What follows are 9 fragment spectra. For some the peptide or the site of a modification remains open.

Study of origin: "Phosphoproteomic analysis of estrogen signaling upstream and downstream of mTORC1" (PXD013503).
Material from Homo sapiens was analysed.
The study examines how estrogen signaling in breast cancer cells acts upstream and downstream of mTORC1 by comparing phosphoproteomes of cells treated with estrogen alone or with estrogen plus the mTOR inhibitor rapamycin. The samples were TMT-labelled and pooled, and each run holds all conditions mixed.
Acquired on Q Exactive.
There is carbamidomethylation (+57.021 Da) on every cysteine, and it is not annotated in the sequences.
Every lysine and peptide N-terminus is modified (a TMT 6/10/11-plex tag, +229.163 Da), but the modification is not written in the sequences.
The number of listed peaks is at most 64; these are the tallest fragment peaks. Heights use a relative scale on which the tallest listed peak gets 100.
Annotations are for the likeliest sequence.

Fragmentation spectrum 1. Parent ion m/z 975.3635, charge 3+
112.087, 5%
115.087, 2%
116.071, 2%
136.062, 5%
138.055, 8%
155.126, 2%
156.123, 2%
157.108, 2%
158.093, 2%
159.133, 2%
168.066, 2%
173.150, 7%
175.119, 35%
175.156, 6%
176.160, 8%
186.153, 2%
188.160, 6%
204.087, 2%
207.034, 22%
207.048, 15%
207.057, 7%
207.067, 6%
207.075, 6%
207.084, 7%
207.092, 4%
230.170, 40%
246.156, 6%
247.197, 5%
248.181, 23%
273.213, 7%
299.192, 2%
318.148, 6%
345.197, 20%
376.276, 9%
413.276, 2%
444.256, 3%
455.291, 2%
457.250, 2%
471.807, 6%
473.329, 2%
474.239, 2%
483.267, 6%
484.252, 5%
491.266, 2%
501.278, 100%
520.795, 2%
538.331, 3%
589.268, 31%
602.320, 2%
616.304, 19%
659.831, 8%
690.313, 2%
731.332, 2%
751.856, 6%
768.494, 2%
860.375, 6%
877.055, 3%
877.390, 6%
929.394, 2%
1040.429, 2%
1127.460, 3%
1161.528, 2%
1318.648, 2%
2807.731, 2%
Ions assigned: 501.278 -> y5 | 230.170 -> intact tag | 175.119 -> y1 | 589.268 -> b3 | 345.197 -> b1 | 616.304 -> y6 | 659.831 -> b7 2+ | 860.375 -> y8 | 246.156 -> y2 | 483.267 -> y5-H2O | 751.856 -> b9-H3PO4 2+ | 112.087 -> imm R-NH3 | 484.252 -> y5-NH3 | 444.256 -> y4 | 158.093 -> y1-NH3 | 731.332 -> y7 | 929.394 -> y9-H3PO4 | 602.320 -> b6 2+ | 474.239 -> b2 | 157.108 -> y1-H2O | 1318.648 -> b7
Top candidate: DEDEKQDS[+79.9663]DS[+79.9663]ES[+79.9663]EDDGPTAR via the M+1 peak
Est. probability: 0.99
Formula: C100[13C]8H172N27[15N]2O59P3
Intensity explained: 58%
Bond coverage: 12 of 19
Protein match: Protein SDA1 homolog (SDAD1, Q9NVU7)
Species: Homo sapiens
Order taken from the database: E4-Q6, S8-S12, P17-T18

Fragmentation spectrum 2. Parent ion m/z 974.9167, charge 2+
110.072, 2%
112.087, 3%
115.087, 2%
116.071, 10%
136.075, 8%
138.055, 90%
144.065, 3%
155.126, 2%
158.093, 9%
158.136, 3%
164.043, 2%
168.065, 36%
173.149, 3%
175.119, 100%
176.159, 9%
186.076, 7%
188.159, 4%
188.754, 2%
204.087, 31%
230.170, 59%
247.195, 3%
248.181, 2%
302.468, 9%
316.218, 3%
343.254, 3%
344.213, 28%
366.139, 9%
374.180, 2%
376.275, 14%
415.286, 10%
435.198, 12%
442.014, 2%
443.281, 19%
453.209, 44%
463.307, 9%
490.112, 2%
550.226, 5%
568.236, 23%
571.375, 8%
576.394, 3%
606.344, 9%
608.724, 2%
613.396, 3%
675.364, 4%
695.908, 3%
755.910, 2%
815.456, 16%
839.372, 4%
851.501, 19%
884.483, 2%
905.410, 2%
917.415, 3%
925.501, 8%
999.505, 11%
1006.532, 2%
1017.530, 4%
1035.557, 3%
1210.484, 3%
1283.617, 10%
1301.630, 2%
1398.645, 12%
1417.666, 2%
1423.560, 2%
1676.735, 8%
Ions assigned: 175.119 -> y1 | 230.170 -> intact tag | 453.209 -> y3 | 344.213 -> b1 | 568.236 -> y4 | 443.281 -> b2 | 435.198 -> y3-H2O | 1398.645 -> b10-H3PO4 | 415.286 -> a2 | 1283.617 -> b9-H3PO4 | 606.344 -> b3 | 158.093 -> y1-NH3 | 136.075 -> imm Y | 1676.735 -> b12-H3PO4 | 550.226 -> y4-H2O | 675.364 -> b4-H3PO4 | 316.218 -> a1 | 112.087 -> imm R-NH3
Top candidate: NVYS[+79.9663]SSRYDDYDR
Est. probability: 0.40
Next best: NVYSSS[+79.9663]RYDDYDR - 0.30; NVYSS[+79.9663]SRYDDYDR - 0.25
Protein match: Serine/arginine-rich splicing factor 10 (SRSF10, O75494)
Species: Homo sapiens

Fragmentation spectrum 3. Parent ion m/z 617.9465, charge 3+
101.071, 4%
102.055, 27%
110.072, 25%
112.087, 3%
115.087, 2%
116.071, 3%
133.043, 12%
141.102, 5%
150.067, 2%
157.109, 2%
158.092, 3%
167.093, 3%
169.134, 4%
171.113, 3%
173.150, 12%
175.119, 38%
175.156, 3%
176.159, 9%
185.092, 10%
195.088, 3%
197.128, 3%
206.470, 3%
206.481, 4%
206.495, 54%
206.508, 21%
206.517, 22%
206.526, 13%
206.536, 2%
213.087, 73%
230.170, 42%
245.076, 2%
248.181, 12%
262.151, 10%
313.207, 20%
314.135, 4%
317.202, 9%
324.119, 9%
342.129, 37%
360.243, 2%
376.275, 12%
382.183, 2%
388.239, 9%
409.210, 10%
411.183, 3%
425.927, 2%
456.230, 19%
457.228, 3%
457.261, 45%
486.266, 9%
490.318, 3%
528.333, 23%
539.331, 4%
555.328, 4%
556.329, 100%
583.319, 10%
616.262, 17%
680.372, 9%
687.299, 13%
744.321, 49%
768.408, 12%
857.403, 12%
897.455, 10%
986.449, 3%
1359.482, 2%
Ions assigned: 556.329 -> b4-H3PO4 | 213.087 -> internal PD | 744.321 -> y7 | 457.261 -> b3-H3PO4 | 230.170 -> intact tag | 175.119 -> y1 | 342.129 -> internal PDE | 102.055 -> imm E | 110.072 -> imm H | 456.230 -> y4 | 616.262 -> y5 | 687.299 -> y6 | 857.403 -> y8 | 133.043 -> imm C(cam) | 768.408 -> b6-H3PO4 | 185.092 -> internal PD-CO | 897.455 -> b7-H3PO4 | 262.151 -> y2 | 317.202 -> b1 | 388.239 -> b2 | 324.119 -> internal PDE-H2O | 169.134 -> internal VP-CO | 158.092 -> y1-NH3 | 197.128 -> internal VP | 112.087 -> imm R-NH3 | 195.088 -> internal GH | 171.113 -> internal LG | 986.449 -> y9 | 457.228 -> y4 M+1 | 167.093 -> internal GH-CO | 382.183 -> y3-NH3 | 245.076 -> internal DE | 157.109 -> y1-H2O | 360.243 -> a2
Top candidate: SAS[+79.9663]VPDELGACGHSR
Est. probability: 0.99
Formula: C69[13C]4H120N22[15N]O29PS
Precursor mass error: -0.5 ppm
Intensity explained: 68%
Bond coverage: 10 of 14
Protein match: EEIG family member 2 (EEIG2, Q5T8I3)
Species: Homo sapiens
Order taken from the database: S3-D6, G12-H13

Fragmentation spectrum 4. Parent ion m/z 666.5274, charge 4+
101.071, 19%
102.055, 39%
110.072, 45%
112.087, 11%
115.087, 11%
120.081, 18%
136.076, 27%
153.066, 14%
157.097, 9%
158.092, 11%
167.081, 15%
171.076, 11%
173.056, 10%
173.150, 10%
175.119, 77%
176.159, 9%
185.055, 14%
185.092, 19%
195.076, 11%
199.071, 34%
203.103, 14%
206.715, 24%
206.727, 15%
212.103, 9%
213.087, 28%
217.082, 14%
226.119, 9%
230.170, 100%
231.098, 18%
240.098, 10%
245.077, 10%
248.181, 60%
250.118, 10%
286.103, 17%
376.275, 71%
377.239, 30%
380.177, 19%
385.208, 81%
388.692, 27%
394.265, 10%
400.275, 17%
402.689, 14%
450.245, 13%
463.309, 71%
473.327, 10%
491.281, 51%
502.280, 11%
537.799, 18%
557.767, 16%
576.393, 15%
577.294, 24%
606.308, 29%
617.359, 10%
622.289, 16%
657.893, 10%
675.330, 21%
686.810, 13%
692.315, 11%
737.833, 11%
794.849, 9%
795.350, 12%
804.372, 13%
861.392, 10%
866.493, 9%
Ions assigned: 230.170 -> intact tag | 385.208 -> y5 2+ | 175.119 -> y1 | 491.281 -> b2 | 102.055 -> imm E | 377.239 -> b1 | 606.308 -> b3 | 136.076 -> imm Y | 675.330 -> b4-H3PO4 | 101.071 -> imm Q | 120.081 -> imm F | 622.289 -> y9 2+ | 557.767 -> y8 2+ | 450.245 -> y3 | 804.372 -> b5-H3PO4 | 686.810 -> y10 2+ | 795.350 -> y12 2+ M+1 | 112.087 -> imm R-NH3 | 158.092 -> y1-NH3 | 861.392 -> b6-H3PO4 | 794.849 -> y12 2+
Top candidate: FNDS[+79.9663]EGDDTEETEDYRQFR via the M+1 peak
Est. probability: 0.98
Formula: C105[13C]4H158N28[15N]O47P
Intensity explained: 43%
Bond coverage: 10 of 18
Protein match: Bcl-2-associated transcription factor 1 (BCLAF1, Q9NYF8)
Species: Homo sapiens
Order taken from the database: S4-D7, D8-T9, T12-D14, Y15-R16, Q17-F18

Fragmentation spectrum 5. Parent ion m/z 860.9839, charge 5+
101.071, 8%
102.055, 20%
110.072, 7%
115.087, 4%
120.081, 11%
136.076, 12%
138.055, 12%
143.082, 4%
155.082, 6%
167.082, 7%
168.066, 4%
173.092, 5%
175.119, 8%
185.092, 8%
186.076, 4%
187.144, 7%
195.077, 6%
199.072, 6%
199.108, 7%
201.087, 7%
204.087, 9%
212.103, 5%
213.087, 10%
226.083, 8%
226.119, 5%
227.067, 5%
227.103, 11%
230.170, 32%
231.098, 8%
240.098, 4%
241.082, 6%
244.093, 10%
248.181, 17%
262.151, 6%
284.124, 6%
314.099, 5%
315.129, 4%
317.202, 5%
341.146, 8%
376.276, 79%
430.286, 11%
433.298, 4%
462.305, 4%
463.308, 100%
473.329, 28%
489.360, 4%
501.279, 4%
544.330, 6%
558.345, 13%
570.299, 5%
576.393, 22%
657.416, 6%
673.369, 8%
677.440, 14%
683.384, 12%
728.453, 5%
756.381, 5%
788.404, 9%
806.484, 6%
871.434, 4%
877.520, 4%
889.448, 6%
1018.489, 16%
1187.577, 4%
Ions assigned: no assignments
Top candidate: no reliable match

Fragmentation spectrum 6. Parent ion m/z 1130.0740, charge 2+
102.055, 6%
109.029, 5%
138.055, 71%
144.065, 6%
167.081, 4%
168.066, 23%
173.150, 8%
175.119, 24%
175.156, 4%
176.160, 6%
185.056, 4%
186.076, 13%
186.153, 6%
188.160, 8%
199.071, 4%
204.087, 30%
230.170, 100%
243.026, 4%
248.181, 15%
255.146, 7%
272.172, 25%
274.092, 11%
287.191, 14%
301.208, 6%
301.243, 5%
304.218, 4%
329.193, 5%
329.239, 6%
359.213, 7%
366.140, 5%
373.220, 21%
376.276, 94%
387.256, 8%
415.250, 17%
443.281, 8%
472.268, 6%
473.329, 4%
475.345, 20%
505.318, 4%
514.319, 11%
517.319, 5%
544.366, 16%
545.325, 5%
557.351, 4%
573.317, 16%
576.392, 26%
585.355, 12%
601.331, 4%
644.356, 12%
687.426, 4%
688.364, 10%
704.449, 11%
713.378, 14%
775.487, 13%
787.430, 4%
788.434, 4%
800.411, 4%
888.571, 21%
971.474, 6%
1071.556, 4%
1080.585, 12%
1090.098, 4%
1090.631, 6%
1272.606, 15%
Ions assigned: no assignments
Top candidate: unassigned

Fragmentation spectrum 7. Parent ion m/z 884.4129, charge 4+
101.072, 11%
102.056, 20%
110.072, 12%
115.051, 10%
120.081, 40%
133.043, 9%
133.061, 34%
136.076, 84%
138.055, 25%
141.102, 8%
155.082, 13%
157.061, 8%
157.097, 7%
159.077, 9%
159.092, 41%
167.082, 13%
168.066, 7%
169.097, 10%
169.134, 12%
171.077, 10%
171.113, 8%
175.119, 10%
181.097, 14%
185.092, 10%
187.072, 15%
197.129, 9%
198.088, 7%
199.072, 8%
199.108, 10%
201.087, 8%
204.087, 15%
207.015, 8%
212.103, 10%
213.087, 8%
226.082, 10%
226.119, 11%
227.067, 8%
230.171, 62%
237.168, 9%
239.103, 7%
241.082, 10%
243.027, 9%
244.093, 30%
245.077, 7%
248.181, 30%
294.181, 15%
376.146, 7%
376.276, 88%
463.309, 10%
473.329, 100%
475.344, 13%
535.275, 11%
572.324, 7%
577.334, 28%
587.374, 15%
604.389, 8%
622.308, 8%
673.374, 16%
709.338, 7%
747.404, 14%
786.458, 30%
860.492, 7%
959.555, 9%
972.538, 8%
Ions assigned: no assignments
Top candidate: not identified

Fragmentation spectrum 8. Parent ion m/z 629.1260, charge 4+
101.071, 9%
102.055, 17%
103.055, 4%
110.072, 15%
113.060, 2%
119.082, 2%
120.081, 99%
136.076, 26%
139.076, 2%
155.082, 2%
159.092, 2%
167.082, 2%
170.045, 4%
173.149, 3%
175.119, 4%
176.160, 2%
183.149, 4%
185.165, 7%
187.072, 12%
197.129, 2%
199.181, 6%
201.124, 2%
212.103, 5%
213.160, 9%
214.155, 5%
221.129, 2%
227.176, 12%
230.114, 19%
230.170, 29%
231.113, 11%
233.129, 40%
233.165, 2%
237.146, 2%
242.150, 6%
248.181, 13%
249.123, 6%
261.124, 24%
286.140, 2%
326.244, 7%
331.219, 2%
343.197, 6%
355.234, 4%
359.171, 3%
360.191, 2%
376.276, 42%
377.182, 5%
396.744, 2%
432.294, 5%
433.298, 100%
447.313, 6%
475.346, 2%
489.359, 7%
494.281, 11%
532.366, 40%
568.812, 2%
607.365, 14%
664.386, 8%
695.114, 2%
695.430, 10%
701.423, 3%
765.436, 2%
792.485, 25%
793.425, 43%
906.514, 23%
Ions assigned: 433.298 -> y2 | 120.081 -> imm F | 793.425 -> b5 | 376.276 -> y1 | 532.366 -> y3 | 233.129 -> internal PY-CO | 230.170 -> intact tag | 136.076 -> imm Y | 792.485 -> y5 | 261.124 -> internal PY | 906.514 -> b6 | 230.114 -> internal TQ | 102.055 -> imm E | 607.365 -> b3 | 227.176 -> internal IL | 187.072 -> internal GE | 494.281 -> b2 | 231.113 -> internal FT-H2O | 695.430 -> y4 | 101.071 -> imm Q | 213.160 -> internal LV | 664.386 -> b4 | 185.165 -> internal LV-CO | 326.244 -> internal ILV | 199.181 -> internal IL-CO | 242.150 -> internal QI | 343.197 -> internal TQI | 249.123 -> internal FT | 377.182 -> internal FTQ | 214.155 -> internal QI-CO | 212.103 -> internal TQ-H2O | 355.234 -> internal QIL | 359.171 -> internal FTQ-H2O | 331.219 -> b1 | 221.129 -> internal FT-CO | 765.436 -> a5 | 360.191 -> internal PYV | 396.744 -> y5 2+
Top candidate: TYIGEIFTQILVLPYVGK via the M+1 peak
Est. probability: 0.99
Formula: C116[13C]8H196N22[15N]2O30
Intensity explained: 87%
Bond coverage: 11 of 17
Protein match: Serpin B6 (SERPINB6, P35237)
Species: Homo sapiens
Order taken from the database: F7-L13

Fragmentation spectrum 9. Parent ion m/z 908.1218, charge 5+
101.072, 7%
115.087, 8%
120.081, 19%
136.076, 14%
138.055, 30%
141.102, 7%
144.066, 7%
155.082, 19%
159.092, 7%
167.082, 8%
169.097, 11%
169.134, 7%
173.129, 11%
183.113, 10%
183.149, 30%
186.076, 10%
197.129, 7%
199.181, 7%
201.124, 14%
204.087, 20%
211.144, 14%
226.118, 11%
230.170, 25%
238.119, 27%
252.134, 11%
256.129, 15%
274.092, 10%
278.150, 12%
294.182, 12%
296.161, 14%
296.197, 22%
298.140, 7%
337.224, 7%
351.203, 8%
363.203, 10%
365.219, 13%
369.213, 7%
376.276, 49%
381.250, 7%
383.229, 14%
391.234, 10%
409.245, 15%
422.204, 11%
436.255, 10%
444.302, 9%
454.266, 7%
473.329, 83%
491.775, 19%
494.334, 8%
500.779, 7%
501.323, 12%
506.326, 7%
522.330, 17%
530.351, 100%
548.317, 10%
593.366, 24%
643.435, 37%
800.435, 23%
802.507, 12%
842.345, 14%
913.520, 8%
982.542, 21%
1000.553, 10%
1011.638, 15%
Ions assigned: no assignments
Top candidate: not identified